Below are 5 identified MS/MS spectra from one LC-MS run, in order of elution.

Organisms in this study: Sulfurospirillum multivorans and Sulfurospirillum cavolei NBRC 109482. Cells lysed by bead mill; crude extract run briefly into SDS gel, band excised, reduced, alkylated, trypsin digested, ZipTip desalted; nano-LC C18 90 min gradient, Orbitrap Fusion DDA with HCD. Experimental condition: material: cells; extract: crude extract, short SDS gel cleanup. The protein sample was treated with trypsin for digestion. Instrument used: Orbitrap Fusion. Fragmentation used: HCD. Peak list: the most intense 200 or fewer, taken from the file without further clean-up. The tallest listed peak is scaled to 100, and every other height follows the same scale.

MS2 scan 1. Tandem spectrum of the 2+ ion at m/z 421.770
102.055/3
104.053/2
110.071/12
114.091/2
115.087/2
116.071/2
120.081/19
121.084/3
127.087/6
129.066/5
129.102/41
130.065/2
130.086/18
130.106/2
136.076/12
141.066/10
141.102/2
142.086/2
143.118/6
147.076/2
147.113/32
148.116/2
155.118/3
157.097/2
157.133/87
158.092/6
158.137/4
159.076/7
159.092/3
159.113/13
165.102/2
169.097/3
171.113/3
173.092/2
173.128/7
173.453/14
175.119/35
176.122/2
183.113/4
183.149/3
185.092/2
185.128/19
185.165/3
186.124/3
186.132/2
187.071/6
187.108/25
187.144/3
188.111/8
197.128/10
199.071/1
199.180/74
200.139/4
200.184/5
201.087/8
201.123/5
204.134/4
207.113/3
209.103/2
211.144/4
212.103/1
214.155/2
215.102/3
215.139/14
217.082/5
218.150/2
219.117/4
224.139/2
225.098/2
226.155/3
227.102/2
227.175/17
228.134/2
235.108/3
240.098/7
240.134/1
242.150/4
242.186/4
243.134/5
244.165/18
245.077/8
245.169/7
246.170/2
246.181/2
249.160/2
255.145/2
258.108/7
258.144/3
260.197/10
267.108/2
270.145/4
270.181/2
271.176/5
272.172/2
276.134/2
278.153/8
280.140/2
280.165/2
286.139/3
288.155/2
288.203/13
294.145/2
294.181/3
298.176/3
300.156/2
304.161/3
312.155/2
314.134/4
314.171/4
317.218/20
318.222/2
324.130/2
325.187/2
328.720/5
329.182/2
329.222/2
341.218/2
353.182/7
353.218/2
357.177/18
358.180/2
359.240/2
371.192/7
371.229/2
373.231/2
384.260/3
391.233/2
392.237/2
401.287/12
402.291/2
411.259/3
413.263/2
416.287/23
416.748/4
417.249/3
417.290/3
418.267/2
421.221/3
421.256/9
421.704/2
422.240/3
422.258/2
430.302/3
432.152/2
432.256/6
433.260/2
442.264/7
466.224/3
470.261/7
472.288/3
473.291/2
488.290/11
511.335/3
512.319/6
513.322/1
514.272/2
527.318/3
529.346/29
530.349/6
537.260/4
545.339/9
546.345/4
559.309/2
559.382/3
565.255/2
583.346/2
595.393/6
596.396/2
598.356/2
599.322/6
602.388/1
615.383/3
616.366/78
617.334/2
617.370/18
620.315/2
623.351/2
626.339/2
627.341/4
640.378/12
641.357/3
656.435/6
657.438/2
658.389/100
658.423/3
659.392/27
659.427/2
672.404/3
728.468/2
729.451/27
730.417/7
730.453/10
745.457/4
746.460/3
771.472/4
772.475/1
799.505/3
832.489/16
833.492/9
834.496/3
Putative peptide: LLAEVGIK
Conf.: secure, 99%
Modifications: none | Chemical formula: C39H71N9O11 | Explained intensity: 30% | Protein: Pyruvate dehydrogenase [ubiquinone] (poxB, A0AA86AM35)
What each peak is:
mz,ion
102.055,imm E
129.102,y1-H2O
130.086,y1-NH3
130.106,y1-H2O iso1
147.113,y1
148.116,y1 iso1
199.180,a2
200.184,a2 iso1
227.175,b2
242.186,y2-H2O
260.197,y2
270.181,internal VGI
286.139,internal EVG
300.156,internal AEV
314.171,internal LAE
317.218,y3
318.222,y3 iso1
357.177,internal AEVG
358.180,internal AEVG iso1
416.287,y4
417.290,y4 iso1
527.318,y5-H2O
583.346,b6
598.356,y6-H2O
616.366,y6
617.370,y6 iso1
729.451,y7
730.453,y7 iso1
Likely interfering peptide: ADEISSIIKER [z=3] - y1 175.119, b2 187.071, y2 304.161, y3 432.256, y4 545.339, y5 658.423, y6 745.457, y7 832.489

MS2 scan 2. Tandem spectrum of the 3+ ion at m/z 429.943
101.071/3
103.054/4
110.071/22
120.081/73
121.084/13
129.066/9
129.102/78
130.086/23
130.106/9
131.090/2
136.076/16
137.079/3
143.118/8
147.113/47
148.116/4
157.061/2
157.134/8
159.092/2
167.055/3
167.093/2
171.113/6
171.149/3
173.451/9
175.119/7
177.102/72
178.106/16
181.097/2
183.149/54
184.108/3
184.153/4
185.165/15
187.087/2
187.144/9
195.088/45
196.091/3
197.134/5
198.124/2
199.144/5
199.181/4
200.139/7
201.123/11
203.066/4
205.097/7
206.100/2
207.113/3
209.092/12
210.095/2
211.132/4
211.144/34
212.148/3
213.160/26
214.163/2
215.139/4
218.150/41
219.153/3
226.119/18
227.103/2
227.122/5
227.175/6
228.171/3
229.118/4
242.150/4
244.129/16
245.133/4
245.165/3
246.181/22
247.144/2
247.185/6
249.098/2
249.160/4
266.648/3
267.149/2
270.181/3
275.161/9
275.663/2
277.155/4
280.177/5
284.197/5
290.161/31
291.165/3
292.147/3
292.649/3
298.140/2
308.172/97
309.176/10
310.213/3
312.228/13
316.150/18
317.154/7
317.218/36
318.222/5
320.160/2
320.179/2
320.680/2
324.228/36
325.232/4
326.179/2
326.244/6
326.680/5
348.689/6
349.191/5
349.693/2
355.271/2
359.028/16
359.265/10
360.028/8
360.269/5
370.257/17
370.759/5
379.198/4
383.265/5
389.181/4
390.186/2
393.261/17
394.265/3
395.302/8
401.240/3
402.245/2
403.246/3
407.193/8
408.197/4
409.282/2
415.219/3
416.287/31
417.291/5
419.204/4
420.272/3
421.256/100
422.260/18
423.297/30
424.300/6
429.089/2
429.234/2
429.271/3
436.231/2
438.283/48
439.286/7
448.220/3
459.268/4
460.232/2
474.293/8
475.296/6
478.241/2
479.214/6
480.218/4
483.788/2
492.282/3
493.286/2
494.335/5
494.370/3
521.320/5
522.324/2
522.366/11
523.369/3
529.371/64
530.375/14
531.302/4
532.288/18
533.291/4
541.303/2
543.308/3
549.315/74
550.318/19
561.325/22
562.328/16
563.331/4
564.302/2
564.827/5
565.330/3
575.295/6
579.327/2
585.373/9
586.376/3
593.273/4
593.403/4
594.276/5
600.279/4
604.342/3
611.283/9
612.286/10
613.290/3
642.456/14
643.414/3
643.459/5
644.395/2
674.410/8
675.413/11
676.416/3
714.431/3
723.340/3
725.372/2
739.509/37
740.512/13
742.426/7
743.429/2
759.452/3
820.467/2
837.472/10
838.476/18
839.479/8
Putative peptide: HGLLQPIIVVAK
Conf.: secure, 99%
Modifications: none | Chemical formula: C61H106N16O14 | Explained intensity: 61%
What each peak is:
mz,ion
101.071,imm Q
110.071,imm H
129.102,y1-H2O
130.086,y1-NH3
130.106,y1-H2O iso1
131.090,y1-NH3 iso1
143.118,internal GL-CO
147.113,y1
148.116,y1 iso1
167.093,a2
171.113,internal GL
171.149,internal VV-CO
183.149,internal PI-CO
184.153,internal PI-CO iso1
185.165,internal IV-CO
195.088,b2
196.091,b2 iso1
198.124,internal QP-CO
199.144,internal VV
199.181,internal LL-CO
200.139,y2-H2O
201.123,y2-NH3
211.132,b4++
211.144,internal PI
212.148,internal PI iso1
213.160,internal IV
214.163,internal IV iso1
218.150,y2
219.153,y2 iso1
226.119,internal QP
227.122,internal QP iso1
227.175,internal LL
242.150,internal LQ
266.648,b5-NH3++
270.181,internal VVA
275.161,b5++
275.663,b5++ iso1
280.177,a3
284.197,internal GLL
290.161,b3-H2O
291.165,b3-H2O iso1
308.172,b3
309.176,b3 iso1
312.228,internal IVV
317.218,y3
318.222,y3 iso1
324.228,internal PII
325.232,internal PII iso1
326.244,internal IIV
370.257,y7++
370.759,y7++ iso1
383.265,internal IVVA
393.261,a4
394.265,a4 iso1
403.246,b4-H2O
416.287,y4
417.291,y4 iso1
421.256,b4
422.260,b4 iso1
423.297,internal PIIV
424.300,internal PIIV iso1
521.320,a5
522.324,a5 iso1
522.366,internal PIIVV
523.369,internal PIIVV iso1
529.371,y5
530.375,y5 iso1
531.302,b5-H2O
532.288,b5-NH3
533.291,b5-NH3 iso1
549.315,b5
550.318,b5 iso1
593.403,internal PIIVVA
642.456,y6
643.459,y6 iso1
739.509,y7
740.512,y7 iso1
742.426,b7-NH3
743.429,b7-NH3 iso1
759.452,b7
Likely interfering peptide: GFDKYLSDIVK [z=3] - b2 205.097, y2 246.181, y3 359.265, b4 448.220, y4 474.293, y5 561.325, b5 611.283, y6 674.410, y7 837.472

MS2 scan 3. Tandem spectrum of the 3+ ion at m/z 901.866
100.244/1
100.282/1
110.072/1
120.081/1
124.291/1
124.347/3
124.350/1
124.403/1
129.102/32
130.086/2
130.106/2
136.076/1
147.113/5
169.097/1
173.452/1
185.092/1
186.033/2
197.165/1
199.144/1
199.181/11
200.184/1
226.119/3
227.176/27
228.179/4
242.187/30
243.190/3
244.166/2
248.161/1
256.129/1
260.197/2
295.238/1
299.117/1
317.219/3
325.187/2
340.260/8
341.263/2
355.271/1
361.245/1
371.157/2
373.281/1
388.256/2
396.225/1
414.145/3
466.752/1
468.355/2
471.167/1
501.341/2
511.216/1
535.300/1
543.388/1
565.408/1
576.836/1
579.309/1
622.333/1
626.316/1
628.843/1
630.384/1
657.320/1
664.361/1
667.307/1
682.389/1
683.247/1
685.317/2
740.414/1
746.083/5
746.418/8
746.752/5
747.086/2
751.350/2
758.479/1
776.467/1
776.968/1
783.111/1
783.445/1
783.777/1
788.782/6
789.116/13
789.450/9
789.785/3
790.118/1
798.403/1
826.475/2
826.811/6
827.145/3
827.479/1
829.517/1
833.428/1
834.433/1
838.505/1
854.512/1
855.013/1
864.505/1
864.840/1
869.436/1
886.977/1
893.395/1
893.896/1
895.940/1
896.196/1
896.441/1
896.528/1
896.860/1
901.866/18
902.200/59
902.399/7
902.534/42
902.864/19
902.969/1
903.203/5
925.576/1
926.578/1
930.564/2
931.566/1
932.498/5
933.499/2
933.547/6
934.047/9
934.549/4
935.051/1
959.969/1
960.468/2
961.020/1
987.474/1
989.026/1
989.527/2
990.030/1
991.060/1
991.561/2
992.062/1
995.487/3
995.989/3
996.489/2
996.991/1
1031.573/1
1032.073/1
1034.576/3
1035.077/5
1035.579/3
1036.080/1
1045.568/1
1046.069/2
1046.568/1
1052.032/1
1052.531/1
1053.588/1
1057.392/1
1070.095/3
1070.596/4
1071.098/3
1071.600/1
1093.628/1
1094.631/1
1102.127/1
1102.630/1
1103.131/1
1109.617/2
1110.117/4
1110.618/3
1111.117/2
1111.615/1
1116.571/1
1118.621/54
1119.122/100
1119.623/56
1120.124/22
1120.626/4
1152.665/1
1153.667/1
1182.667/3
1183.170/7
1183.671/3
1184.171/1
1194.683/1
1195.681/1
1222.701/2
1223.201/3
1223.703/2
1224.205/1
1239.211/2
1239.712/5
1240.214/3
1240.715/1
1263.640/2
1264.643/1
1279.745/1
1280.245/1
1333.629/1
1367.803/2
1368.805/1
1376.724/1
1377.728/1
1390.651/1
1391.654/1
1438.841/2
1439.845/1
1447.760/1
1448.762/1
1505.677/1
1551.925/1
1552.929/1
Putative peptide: IILKPASDGTGVIAGGATRPVVELAGIK
Conf.: secure, 99%
Modifications: none | Chemical formula: C121H211N33O36 | Explained intensity: 67%
What each peak is:
mz,ion
129.102,y1-H2O
130.086,y1-NH3
130.106,y1-H2O iso1
147.113,y1
199.181,a2
200.184,a2 iso1
227.176,b2
228.179,b2 iso1
242.187,y2-H2O
243.190,y2-H2O iso1
256.129,internal PAS
260.197,y2
317.219,y3
340.260,b3
341.263,b3 iso1
355.271,internal ILK
371.157,internal PASD
388.256,y4
468.355,b4
501.341,y5
565.408,b5
576.836,b12++
630.384,y6
776.467,y16++
776.968,y16++ iso1
788.782,y25+++
789.116,y25+++ iso1
789.450,y25+++ iso2
789.785,y25+++ iso3
826.475,y26+++
826.811,y26+++ iso1
827.145,y26+++ iso2
827.479,y26+++ iso3
838.505,b8
854.512,y18++
855.013,y18++ iso1
896.196,precursor-NH3+++
896.528,precursor-NH3+++ iso1
896.860,precursor-NH3+++ iso2
901.866,precursor+++
925.576,y9
926.578,y9 iso1
933.547,y20++
934.047,y20++ iso1
934.549,y20++ iso2
935.051,y20++ iso3
991.060,y21++
991.561,y21++ iso1
992.062,y21++ iso2
1034.576,y22++
1035.077,y22++ iso1
1035.579,y22++ iso2
1036.080,y22++ iso3
1053.588,b11
1070.095,y23++
1070.596,y23++ iso1
1071.098,y23++ iso2
1071.600,y23++ iso3
1102.127,b23++
1102.630,b23++ iso1
1103.131,b23++ iso2
1109.617,y24-H2O++
1110.117,y24-NH3++
1110.618,y24-NH3++ iso1
1111.117,y24-NH3++ iso2
1111.615,y24-NH3++ iso3
1118.621,y24++
1119.122,y24++ iso1
1119.623,y24++ iso2
1120.124,y24++ iso3
1152.665,b12
1153.667,b12 iso1
1182.667,y25++
1183.170,y25++ iso1
1183.671,y25++ iso2
1184.171,y25++ iso3
1222.701,b26++
1223.201,b26++ iso1
1223.703,b26++ iso2
1224.205,b26++ iso3
1239.211,y26++
1239.712,y26++ iso1
1240.214,y26++ iso2
1240.715,y26++ iso3
1367.803,y14
1368.805,y14 iso1
1438.841,y15
1439.845,y15 iso1
1551.925,y16
1552.929,y16 iso1

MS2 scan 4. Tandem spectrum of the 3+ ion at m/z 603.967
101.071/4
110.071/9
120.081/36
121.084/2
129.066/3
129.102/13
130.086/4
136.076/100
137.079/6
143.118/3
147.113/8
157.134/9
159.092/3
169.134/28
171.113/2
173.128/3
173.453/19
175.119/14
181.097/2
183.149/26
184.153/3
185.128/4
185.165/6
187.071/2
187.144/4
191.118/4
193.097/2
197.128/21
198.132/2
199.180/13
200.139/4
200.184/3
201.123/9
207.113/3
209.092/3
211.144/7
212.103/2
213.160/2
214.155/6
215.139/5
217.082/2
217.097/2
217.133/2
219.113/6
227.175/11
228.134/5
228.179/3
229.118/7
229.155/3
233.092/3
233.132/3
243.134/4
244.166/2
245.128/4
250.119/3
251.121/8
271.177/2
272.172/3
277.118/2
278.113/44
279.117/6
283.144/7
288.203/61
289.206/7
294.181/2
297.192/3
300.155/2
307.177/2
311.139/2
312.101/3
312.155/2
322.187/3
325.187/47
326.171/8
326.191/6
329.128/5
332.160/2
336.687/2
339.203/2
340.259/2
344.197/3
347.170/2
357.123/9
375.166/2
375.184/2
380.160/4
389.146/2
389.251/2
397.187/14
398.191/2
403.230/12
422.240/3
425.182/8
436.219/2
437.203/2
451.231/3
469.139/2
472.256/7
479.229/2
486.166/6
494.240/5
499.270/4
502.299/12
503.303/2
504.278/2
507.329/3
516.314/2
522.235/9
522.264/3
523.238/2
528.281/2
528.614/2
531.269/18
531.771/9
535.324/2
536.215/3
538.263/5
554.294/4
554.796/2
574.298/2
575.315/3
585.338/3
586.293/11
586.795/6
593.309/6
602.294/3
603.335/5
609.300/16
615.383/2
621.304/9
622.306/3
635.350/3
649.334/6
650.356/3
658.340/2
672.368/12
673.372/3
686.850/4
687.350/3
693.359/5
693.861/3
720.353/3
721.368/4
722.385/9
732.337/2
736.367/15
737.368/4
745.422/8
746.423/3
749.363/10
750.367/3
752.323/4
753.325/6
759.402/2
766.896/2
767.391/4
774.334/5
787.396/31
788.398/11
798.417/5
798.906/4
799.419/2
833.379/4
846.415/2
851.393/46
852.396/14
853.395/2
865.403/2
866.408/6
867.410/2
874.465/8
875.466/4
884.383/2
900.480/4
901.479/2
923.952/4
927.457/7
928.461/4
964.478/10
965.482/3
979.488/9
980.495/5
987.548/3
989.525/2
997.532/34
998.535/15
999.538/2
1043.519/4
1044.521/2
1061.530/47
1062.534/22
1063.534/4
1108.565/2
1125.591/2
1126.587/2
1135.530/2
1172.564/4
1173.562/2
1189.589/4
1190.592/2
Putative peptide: GGYFPVQPIDSM(ox)VDLR
Conf.: secure, 99%
Modifications: oxidation on M12 | Chemical formula: C81H124N20O25S | Explained intensity: 69% | Protein: Glutamine synthetase (glnA, A0AA86E056)
What each peak is:
mz,ion
101.071,imm Q
120.081,imm F
121.084,imm F iso1
136.076,imm Y
137.079,imm Y iso1
169.134,internal PV-CO
175.119,y1
183.149,internal PI-CO
184.153,internal PI-CO iso1
197.128,internal PV
198.132,internal PV iso1
200.139,internal VQ-CO
201.123,internal ID-CO
211.144,internal PI
217.133,internal FP-CO
228.134,internal VQ
229.118,internal ID
245.128,internal FP
250.119,a3
271.177,y2-NH3
278.113,b3
279.117,b3 iso1
283.144,internal YF-CO
288.203,y2
289.206,y2 iso1
311.139,internal YF
325.187,internal PVQ
326.171,internal PID
326.191,internal PVQ iso1
339.203,internal QPI
344.197,internal FPV
397.187,a4
398.191,a4 iso1
403.230,y3
422.240,internal PVQP
425.182,b4
472.256,internal FPVQ
494.240,a5
499.270,y9-CH4SO++
502.299,y4
503.303,y4 iso1
522.235,b5
522.264,y9-H2O++
523.238,b5 iso1
531.269,y9++
531.771,y9++ iso1
535.324,internal PVQPI
585.338,y5-CH4SO
586.293,y10-H2O++
586.795,y10-H2O++ iso1
593.309,a6
621.304,b6
622.306,b6 iso1
649.334,y5
650.356,internal PVQPID
672.368,y6-CH4SO
673.372,y6-CH4SO iso1
693.359,y12++
693.861,y12++ iso1
721.368,a7
732.337,b7-NH3
736.367,y6
737.368,y6 iso1
749.363,b7
750.367,b7 iso1
766.896,y13++
787.396,y7-CH4SO
788.398,y7-CH4SO iso1
833.379,y7-H2O
846.415,b8
851.393,y7
852.396,y7 iso1
853.395,y7 iso2
900.480,y8-CH4SO
901.479,y8-CH4SO iso1
964.478,y8
965.482,y8 iso1
997.532,y9-CH4SO
998.535,y9-CH4SO iso1
999.538,y9-CH4SO iso2
1043.519,y9-H2O
1044.521,y9-H2O iso1
1061.530,y9
1062.534,y9 iso1
1063.534,y9 iso2
1125.591,y10-CH4SO
1126.587,y10-CH4SO iso1
1172.564,y10-NH3
1173.562,y10-NH3 iso1
1189.589,y10
1190.592,y10 iso1

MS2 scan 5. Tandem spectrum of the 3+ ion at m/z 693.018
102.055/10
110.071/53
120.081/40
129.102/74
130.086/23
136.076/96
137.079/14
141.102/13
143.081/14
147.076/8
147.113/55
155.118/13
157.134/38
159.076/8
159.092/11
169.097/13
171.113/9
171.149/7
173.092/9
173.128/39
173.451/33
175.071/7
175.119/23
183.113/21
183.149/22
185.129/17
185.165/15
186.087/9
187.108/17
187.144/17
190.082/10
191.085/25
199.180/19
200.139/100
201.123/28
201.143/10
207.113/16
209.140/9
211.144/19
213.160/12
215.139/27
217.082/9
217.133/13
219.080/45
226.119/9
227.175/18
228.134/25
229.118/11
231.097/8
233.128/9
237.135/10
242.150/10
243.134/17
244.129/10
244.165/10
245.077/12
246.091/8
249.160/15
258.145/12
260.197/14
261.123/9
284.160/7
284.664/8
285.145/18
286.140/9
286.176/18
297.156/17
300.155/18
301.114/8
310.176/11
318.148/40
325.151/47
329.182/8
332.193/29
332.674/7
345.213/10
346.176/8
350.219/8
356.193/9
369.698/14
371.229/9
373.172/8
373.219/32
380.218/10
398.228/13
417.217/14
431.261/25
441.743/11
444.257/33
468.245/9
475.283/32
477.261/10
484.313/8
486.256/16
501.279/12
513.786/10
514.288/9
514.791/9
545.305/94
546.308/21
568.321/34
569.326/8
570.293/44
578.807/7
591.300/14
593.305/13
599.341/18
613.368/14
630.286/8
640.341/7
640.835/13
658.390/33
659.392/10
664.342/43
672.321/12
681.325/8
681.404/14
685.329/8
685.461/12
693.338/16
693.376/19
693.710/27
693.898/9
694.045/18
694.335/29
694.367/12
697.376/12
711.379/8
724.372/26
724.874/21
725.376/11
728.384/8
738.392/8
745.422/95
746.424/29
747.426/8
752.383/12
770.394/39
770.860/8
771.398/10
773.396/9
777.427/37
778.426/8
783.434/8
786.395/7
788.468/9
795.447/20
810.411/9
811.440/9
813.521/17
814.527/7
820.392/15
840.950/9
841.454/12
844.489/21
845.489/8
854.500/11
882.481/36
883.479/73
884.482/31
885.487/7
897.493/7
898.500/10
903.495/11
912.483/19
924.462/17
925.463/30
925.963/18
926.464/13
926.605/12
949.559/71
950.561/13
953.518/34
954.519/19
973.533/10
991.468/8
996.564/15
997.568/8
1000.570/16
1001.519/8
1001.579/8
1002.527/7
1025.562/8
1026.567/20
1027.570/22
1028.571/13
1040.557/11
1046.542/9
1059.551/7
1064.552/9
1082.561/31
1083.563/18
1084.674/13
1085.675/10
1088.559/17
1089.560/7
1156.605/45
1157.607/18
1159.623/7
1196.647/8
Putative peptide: SMVVSSLDGLDEVSITAPTR
Conf.: probable, 90%
Modifications: none | Chemical formula: C87H149N23O33S | Explained intensity: 16% | Protein: Anthranilate phosphoribosyltransferase (trpD, A0AA86ANM7)
What each peak is:
mz,ion
102.055,imm E
175.119,y1
191.085,a2
219.080,b2
318.148,b3
356.193,y3-NH3
373.219,y3
417.217,b4
444.257,y4
545.305,y5
546.308,y5 iso1
658.390,y6
659.392,y6 iso1
745.422,y7
746.424,y7 iso1
747.426,y7 iso2
844.489,y8
845.489,y8 iso1
973.533,y9
1088.559,y10
1089.560,y10 iso1